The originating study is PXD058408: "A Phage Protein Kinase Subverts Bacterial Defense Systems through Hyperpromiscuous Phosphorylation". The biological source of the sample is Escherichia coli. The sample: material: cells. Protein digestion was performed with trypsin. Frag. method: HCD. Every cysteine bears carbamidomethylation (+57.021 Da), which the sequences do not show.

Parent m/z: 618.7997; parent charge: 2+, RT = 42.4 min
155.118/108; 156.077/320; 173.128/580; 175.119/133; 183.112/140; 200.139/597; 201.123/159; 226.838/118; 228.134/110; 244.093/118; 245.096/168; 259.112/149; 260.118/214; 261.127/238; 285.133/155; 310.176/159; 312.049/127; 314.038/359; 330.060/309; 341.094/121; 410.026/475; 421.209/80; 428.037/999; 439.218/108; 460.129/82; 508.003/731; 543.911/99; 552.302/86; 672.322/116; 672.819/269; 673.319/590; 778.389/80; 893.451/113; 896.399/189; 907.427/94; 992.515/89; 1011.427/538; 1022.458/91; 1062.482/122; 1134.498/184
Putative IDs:
#1 LTDENASISMR 70%
Precursor neutral mass: 1235.585 Da
Marked peaks: 175.119 = y_1 | 778.389 = y_7 | 907.427 = y_8 | 1022.458 = y_9 | 1062.482 = b_10